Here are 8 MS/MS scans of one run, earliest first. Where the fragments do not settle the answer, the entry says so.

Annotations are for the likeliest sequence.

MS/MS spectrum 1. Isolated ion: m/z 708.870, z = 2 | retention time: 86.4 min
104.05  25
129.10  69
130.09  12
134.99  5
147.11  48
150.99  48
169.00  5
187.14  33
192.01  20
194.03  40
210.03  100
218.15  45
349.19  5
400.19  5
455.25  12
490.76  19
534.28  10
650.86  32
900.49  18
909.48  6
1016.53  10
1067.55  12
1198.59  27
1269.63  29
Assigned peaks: 104.05 [Imm-M], 129.10 [y1-H2O], 130.09 [y1-NH3], 147.11 [y1], 218.15 [y2], 349.19 [y3], 400.19 [b4], 455.25 [b9++], 490.76 [b10++], 534.28 [b11++], 650.86 [y13++], 909.48 [b9], 1067.55 [b11], 1198.59 [b12], 1269.63 [b13]
Peptide: DAGRPALVEASMAK selected as M+1, probability 99%

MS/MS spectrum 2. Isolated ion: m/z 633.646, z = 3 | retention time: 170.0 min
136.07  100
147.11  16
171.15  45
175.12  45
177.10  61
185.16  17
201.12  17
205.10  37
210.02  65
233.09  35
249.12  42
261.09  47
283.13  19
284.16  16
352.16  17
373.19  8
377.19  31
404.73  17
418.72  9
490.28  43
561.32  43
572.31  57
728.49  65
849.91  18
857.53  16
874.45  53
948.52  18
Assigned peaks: 136.07 [Imm-Y], 175.12 [y1], 177.10 [a2], 205.10 [b2], 377.19 [y3], 490.28 [y4], 561.32 [y5], 874.45 [y9]
Peptide: GFYSVLDNQGGQAALMAR selected as M+1, probability 90%

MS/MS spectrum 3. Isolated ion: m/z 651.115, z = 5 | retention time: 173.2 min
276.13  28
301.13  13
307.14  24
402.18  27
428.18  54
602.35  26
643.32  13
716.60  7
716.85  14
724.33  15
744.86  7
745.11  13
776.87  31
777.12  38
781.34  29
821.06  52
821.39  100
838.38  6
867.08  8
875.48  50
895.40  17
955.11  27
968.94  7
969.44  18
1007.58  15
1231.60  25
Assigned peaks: 276.13 [b3], 307.14 [y2], 402.18 [int. TYH], 724.33 [y11++], 781.34 [y12++], 821.06 [y20+++], 821.39 [y20+++ iso1], 895.40 [y14++], 968.94 [y15++], 969.44 [y15++ iso1]
Peptide: FGAITYHPVAEKFDINFDESYIRTEC[+57.0215]K selected as M+1, probability 85%

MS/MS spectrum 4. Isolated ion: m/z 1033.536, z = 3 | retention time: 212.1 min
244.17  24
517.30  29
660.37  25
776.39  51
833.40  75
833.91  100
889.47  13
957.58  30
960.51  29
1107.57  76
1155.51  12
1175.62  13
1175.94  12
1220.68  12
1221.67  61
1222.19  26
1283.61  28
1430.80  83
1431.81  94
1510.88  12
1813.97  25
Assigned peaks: 776.39 [y7], 833.40 [b15++], 833.91 [b15++ iso1], 889.47 [y8], 960.51 [y9], 1107.57 [y10], 1155.51 [b10], 1220.68 [y11], 1221.67 [y11 iso1], 1283.61 [b11], 1430.80 [y13], 1431.81 [y13 iso1]
Peptide: YRANPDYFAGKPAVDPLIFAITTDANVR selected as M+3, probability 90%

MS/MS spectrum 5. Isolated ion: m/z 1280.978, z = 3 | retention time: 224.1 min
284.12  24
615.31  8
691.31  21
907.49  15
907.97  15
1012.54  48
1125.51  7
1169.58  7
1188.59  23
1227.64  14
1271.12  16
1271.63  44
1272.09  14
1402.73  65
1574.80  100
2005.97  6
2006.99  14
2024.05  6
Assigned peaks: 284.12 [int. GPE], 691.31 [b6], 907.49 [y17++], 1012.54 [y19++], 1402.73 [y13], 1574.80 [y28++], 2024.05 [y19]
Peptide: YLGPEMPNEELLWQDPLPKADPSTISEQDIATLK selected as M+2, probability 60%

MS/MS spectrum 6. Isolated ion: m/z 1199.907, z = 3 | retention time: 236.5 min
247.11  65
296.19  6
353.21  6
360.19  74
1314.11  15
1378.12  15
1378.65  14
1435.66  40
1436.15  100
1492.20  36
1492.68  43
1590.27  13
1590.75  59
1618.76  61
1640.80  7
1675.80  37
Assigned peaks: 247.11 [b2], 296.19 [b3-CH4SO], 360.19 [b3], 1378.12 [y23++], 1435.66 [y24++], 1492.20 [y25++], 1590.27 [y27++], 1618.76 [y28++]
Peptide: M[+15.9949]VIGPVIDEGFYYDIAYERPFTPEDMAAIEK selected as M+2, probability 60%

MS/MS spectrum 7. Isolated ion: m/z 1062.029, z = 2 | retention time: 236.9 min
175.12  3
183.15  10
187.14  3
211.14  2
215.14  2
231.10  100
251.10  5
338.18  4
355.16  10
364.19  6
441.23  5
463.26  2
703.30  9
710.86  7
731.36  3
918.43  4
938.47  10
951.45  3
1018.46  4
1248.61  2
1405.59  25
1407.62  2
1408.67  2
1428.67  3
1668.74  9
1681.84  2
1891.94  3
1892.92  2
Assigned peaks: 183.15 [int. LP-CO], 211.14 [int. LP], 231.10 [y2], 251.10 [b2], 364.19 [b3], 441.23 [y4], 463.26 [b4], 951.45 [b8], 1681.84 [b14], 1891.94 [b16]
Peptide: SYIVMEEVKESLC[+57.0215]LPIPD selected as M+1, probability 90%

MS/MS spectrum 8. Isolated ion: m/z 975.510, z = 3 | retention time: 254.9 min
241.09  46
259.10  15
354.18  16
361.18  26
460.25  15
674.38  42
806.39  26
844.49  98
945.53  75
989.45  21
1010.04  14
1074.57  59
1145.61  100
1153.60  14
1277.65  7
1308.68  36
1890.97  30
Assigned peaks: 241.09 [b3-H2O], 259.10 [b3], 354.18 [b4-H2O], 361.18 [y3], 460.25 [y4], 674.38 [y6], 844.49 [y8], 945.53 [y9], 1010.04 [y18++], 1074.57 [y10], 1145.61 [y11], 1153.60 [y20++], 1308.68 [y12], 1890.97 [y17]
Peptide: NGSLFVTWKPELGWYAETGLTLVGER selected as M+1, probability 90%

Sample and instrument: The biological material was derived from Pseudomonas putida KT2440. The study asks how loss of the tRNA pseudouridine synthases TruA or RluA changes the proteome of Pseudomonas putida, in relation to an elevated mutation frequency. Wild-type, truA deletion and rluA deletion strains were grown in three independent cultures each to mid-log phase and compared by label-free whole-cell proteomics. Cells grown in M9 glucose + casamino acids to mid-log (OD580 ~1.0); whole-cell proteome trypsin digested; label-free LC-MS/MS on Agilent 1200 nanoLC with LTQ Orbitrap XL; MaxQuant/Perseus quantification. The sample: strain: PaW85 (KT2440 isogenic); material: whole cells; genotype: rluA deletion; medium: M9 glucose + casamino acids; time: mid-log phase. Digestion protease: trypsin. Which instrument? LTQ Orbitrap XL.